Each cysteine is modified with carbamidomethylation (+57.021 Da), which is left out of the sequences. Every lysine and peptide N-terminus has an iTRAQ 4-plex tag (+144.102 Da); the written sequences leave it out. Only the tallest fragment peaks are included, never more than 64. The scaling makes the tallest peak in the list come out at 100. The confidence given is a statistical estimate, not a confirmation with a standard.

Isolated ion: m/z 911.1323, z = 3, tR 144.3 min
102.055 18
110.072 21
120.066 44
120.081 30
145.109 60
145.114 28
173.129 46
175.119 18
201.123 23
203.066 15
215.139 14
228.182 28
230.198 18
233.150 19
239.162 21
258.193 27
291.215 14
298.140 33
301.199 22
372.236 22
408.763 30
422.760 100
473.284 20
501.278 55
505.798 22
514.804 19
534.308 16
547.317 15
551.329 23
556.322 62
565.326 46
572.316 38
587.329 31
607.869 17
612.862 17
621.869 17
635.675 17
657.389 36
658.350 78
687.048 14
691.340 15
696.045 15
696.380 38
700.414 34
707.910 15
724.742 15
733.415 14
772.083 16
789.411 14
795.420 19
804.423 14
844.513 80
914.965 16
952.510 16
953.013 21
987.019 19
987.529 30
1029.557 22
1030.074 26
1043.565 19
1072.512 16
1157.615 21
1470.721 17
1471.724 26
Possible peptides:
1) LNEAKPSTIATSMRDS[+79.9663]LIDSLT, fairly confident, 90%
2) LNEAKPSTIATS[+79.9663]MRDSLIDSLT, doubtful, 5%
Too few site-determining ions to place the modification firmly.
PTMs: phosphorylation on S16 | Chemical formula: C107[13C]6H196N29[15N]2O42PS | Theoretical neutral mass: 2730.3754 Da | Matched intensity: 57% | Cleavages seen: 13 of 21 | Residues the ladder does not order: P6-S7, S12-D15, S16-S20
Ions assigned for the first candidate:
102.055 18 y1-H2O
110.072 21 unassigned
120.066 44 y1
120.081 30 unassigned
145.109 60 tag ion
145.114 28 unassigned
173.129 46 SL-CO internal
175.119 18 unassigned
201.123 23 SL internal
203.066 15 DS internal
215.139 14 y2-H2O
228.182 28 unassigned
230.198 18 a1
233.150 19 y2
239.162 21 unassigned
258.193 27 b1
291.215 14 unassigned
298.140 33 unassigned
301.199 22 unassigned
372.236 22 b2
408.763 30 unassigned
422.760 100 b5++
473.284 20 a3
501.278 55 b3
505.798 22 b7-H2O++
514.804 19 b7++
534.308 16 unassigned
547.317 15 unassigned
551.329 23 unassigned
556.322 62 b8-H2O++
565.326 46 b8++
572.316 38 b4
587.329 31 NEAK internal
607.869 17 unassigned
612.862 17 b9-H2O++
621.869 17 b9++
635.675 17 unassigned
657.389 36 b10++
658.350 78 unassigned
687.048 14 unassigned
691.340 15 unassigned
696.045 15 unassigned
696.380 38 unassigned
700.414 34 unassigned
707.910 15 b11++
724.742 15 unassigned
733.415 14 unassigned
772.083 16 unassigned
789.411 14 unassigned
795.420 19 unassigned
804.423 14 unassigned
844.513 80 b5
914.965 16 unassigned
952.510 16 b15++
953.013 21 b15++ 13C
987.019 19 b16-H3PO4++
987.529 30 b16-H3PO4++ 13C
1029.557 22 unassigned
1030.074 26 unassigned
1043.565 19 b17-H3PO4++
1072.512 16 unassigned
1157.615 21 b19-H3PO4++
1470.721 17 unassigned
1471.724 26 unassigned

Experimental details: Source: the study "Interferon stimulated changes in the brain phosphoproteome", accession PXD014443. Organism of origin: Mus musculus. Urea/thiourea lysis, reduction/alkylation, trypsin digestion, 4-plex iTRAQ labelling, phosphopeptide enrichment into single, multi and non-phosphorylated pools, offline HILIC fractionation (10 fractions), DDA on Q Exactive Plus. Conditions of this sample: material: primary astrocytes; extract: singly phosphorylated peptides; fraction: 2. Protein cleavage by trypsin.